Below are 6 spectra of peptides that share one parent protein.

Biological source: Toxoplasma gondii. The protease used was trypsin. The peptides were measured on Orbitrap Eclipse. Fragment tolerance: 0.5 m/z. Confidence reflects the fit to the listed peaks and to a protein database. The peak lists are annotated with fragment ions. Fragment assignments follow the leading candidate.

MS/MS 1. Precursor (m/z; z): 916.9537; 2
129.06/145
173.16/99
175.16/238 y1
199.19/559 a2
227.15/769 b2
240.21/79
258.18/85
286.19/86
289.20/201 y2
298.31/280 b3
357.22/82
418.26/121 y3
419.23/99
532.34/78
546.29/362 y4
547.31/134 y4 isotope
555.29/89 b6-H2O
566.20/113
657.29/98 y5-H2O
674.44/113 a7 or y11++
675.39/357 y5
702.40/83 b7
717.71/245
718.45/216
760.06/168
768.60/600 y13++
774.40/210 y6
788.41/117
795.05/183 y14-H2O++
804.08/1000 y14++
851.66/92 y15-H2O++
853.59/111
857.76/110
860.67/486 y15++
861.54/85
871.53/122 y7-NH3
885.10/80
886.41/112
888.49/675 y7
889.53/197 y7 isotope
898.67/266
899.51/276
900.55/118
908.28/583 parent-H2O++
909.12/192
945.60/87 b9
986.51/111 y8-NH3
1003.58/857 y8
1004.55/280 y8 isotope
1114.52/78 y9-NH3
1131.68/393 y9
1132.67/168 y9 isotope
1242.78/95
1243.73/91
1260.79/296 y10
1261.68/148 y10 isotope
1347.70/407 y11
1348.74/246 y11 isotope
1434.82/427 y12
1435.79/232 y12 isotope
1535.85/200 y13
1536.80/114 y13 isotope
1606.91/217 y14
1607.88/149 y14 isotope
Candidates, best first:
  LLATSSEKDNVEQENR - 0.99

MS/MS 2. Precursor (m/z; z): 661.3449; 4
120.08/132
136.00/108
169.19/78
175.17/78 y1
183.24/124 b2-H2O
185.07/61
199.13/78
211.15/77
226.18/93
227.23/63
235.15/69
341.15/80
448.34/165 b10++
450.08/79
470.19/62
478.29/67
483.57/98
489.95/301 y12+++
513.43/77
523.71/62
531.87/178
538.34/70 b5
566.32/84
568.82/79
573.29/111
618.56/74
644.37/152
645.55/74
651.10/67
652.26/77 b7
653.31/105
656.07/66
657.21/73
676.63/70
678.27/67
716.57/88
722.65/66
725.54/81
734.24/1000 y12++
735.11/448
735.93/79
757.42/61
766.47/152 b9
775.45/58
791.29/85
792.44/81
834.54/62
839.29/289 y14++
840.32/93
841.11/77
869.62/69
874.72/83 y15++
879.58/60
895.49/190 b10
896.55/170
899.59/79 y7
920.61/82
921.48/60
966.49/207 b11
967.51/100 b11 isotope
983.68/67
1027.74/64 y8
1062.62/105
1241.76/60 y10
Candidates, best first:
  AEAHEGGGGEAPLPQDVKELQQLLR - 0.99

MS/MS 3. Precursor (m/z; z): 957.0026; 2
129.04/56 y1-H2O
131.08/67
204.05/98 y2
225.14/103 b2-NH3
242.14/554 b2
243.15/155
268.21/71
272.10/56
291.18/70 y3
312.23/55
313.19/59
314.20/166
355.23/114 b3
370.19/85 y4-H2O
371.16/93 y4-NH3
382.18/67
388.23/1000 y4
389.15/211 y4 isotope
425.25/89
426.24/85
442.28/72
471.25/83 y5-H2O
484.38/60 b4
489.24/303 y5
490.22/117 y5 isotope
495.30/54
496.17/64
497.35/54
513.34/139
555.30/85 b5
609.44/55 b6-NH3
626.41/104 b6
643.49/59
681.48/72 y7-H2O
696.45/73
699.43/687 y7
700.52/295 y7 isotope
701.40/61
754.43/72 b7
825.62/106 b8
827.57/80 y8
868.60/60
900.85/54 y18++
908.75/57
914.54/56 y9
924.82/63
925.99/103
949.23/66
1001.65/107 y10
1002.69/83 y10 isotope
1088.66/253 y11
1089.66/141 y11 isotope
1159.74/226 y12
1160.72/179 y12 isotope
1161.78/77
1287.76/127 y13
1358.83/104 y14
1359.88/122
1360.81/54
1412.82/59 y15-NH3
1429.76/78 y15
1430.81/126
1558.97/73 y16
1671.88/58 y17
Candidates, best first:
  IQLEAAQASSSQPLTPSGK - 0.99

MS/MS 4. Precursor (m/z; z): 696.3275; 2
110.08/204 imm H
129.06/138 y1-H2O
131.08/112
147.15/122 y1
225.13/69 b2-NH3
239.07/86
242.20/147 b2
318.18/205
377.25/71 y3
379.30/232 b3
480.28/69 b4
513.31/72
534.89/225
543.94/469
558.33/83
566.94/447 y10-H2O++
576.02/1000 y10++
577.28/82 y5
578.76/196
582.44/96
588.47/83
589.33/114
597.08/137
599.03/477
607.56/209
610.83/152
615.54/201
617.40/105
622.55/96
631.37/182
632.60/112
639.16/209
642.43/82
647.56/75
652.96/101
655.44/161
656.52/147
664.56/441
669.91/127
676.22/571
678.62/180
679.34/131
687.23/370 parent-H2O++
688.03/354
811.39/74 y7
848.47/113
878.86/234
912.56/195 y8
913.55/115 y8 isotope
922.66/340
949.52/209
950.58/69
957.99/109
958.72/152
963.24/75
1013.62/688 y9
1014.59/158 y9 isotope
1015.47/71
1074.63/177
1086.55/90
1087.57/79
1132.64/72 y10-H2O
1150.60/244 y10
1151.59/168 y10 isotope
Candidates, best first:
  LQHTTSM[Oxidation]EATEK - 0.99

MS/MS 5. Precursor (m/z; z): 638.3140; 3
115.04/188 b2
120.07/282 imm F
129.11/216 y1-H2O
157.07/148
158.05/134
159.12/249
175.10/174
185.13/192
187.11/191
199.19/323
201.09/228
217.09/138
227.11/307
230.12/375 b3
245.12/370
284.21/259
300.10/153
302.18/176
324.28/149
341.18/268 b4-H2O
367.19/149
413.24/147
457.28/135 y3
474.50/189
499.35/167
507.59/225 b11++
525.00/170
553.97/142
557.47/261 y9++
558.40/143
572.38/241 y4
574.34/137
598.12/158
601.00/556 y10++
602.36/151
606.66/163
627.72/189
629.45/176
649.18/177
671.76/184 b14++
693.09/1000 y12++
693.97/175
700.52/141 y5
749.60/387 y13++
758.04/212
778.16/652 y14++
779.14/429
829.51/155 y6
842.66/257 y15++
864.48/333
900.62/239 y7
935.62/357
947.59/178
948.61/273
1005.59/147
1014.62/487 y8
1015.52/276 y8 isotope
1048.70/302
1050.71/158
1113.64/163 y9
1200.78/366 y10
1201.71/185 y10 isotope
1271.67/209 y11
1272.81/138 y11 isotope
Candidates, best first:
  GGDEGLLASVNAEKDYFK - 0.99

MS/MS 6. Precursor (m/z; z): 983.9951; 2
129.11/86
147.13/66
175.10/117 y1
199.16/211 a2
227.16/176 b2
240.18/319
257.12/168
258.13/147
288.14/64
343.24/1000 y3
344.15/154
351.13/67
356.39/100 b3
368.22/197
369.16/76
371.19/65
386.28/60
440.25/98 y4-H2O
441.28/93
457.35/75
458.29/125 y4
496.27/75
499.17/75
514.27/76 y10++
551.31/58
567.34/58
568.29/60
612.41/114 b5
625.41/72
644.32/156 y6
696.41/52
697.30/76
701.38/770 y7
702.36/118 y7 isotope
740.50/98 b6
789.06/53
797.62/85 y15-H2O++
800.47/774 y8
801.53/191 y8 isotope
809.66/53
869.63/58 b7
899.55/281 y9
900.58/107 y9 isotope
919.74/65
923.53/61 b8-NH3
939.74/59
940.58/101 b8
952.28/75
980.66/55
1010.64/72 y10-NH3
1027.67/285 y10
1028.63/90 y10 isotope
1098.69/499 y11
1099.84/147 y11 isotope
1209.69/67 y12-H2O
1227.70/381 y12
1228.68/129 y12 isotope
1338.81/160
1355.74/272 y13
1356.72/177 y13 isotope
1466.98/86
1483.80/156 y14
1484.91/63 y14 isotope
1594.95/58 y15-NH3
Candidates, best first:
  LIEQQQEAQVVGGEDPAR - 0.99

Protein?
Uncharacterized protein (TGME49_313480, S8ERD7).

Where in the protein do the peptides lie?
LIEQQQEAQVVGGEDPAR (58-75), GGDEGLLASVNAEKDYFK (223-240), AEAHEGGGGEAPLPQDVKELQQLLR (297-321), LLATSSEKDNVEQENR (334-349), IQLEAAQASSSQPLTPSGK (353-371), LQHTTSMEATEK (526-537).

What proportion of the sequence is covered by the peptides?
108 of 1381 residues, which is 8%.